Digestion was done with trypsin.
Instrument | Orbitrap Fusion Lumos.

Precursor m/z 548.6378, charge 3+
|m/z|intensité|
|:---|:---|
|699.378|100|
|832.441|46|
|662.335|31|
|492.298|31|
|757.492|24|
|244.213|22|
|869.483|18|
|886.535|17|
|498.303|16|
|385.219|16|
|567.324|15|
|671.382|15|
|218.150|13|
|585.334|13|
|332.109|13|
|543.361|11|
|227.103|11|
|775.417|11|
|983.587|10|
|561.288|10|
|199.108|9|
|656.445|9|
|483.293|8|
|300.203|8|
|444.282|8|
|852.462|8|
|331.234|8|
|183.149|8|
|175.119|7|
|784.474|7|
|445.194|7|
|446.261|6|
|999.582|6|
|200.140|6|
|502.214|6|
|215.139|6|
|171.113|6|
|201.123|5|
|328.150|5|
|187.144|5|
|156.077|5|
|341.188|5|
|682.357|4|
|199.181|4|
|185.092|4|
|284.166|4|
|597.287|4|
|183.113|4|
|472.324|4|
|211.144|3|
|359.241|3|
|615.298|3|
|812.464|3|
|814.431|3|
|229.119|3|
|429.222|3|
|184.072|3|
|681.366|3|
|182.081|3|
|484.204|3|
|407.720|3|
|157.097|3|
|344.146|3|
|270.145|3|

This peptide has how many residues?
15 residues long.

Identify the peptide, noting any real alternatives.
{"RIDLSNIGLTDDIAK": 0.99}

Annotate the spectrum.
171.113 -> internal IG, 187.144 -> internal LT-CO, 200.140 -> y2-H2O, 201.123 -> y2-NH3, 215.139 -> internal LT, 218.150 -> y2, 229.119 -> internal ID, 284.166 -> b5-H2O^2+, 331.234 -> y3, 332.109 -> internal TDD, 341.188 -> b6-H2O^2+, 344.146 -> internal DDI, 385.219 -> b3, 407.720 -> y8-H2O^2+, 445.194 -> internal LTDD, 446.261 -> y4, 498.303 -> b4, 561.288 -> y5, 567.324 -> b5-H2O, 585.334 -> b5, 662.335 -> y6, 671.382 -> a6, 681.366 -> b6-H2O, 682.357 -> b6-NH3, 699.378 -> b6, 775.417 -> y7, 812.464 -> b7, 814.431 -> y8-H2O, 832.441 -> y8, 852.462 -> b8-NH3, 869.483 -> b8

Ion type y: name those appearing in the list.
y2, y3, y4, y5, y6, y7 and y8.